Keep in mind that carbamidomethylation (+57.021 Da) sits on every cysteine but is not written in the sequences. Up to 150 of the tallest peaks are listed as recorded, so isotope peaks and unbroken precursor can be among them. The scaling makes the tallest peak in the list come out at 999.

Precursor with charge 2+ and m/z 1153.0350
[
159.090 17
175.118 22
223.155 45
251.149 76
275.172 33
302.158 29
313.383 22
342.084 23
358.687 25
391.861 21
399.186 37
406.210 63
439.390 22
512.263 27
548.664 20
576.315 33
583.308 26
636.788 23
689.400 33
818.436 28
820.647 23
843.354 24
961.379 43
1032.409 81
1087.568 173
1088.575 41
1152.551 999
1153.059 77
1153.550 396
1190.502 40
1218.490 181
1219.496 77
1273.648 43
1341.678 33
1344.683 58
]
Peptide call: HLCGDTNYAWPTAEIAVMGAK
Confidence: 0.90
Close rivals: none
Mods: only the fixed ones; Elemental formula: C101H153N27O31S2; Precursor error: -4.9 ppm; Organism: Homo sapiens; Measured neutral mass: 2304.055 Da; Residues the ladder does not order: H1-L2, C3-Y8, P11-A13, A16-V17, G19-K21
Ions assigned: W immonium at 159.09, a2 at 223.16, b2 at 251.15, y3 at 275.17, PTAE internal at 399.19, y4 at 406.21, y6 at 576.32, PTAEIA internal at 583.31, y7 at 689.40, y8 at 818.44, b8 at 961.38, b9 at 1032.41, y11 at 1087.57, y11+i at 1088.58, a10 at 1190.50, b10 at 1218.49, b10+i at 1219.50, y12 at 1273.65, y13 at 1344.68

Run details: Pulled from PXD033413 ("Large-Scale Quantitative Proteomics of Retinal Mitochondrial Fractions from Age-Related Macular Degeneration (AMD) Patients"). Sample source (organism): Homo sapiens. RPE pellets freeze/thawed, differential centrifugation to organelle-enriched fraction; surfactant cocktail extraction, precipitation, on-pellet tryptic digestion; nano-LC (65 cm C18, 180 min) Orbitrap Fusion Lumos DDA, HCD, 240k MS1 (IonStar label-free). Experimental condition: material: retinal pigment epithelium, organelle-enriched fraction; clinical group: early AMD (Minnesota Grading System stage 2). The protein sample was treated with trypsin for digestion. The experiment used Orbitrap Fusion Lumos as its mass spectrometer.